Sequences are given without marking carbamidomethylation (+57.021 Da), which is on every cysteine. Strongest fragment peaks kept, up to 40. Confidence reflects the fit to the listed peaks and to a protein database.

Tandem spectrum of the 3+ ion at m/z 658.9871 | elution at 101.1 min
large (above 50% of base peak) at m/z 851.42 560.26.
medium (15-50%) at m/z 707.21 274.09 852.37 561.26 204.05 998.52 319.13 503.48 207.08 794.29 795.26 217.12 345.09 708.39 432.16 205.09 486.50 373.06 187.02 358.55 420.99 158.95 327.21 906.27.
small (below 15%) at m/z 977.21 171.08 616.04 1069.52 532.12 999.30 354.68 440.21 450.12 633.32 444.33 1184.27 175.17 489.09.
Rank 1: TDGVLFSADAFGSFGALDGK
Reliability: near certain
Lower-ranked matches: none close
Modified residues: none
Chemical formula: C89H131N21O30
Matched intensity: 66%
Order not shown by the fragments: T1-D2, L5-F6, S7-D9, G19-K20
Identified fragments: 204.05 (y2); 319.13 (y3); 432.16 (y4); 503.48 (y5); 560.26 (y6); 707.21 (y7); 794.29 (y8); 851.42 (y9); 998.52 (y10); 1069.52 (y11); 217.12 (b2); 274.09 (b3); 373.06 (b4); 633.32 (b6); 906.27 (b9); 489.09 (b10²⁺); 187.02 (y2-NH3 or b4²⁺); 561.26 (y6 13C); 852.37 (y9 13C)

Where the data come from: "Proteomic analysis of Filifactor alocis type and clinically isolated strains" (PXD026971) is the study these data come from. Taxonomy: Filifactor alocis. The sample: material: cells; medium: fastidious anaerobe agar; time: 3 days; extract: tryptic digest (PreOmics iST). The digest was prepared with trypsin. Spectra were recorded on Orbitrap Fusion using HCD fragmentation. Expect fragment mass errors of up to 0.5 m/z.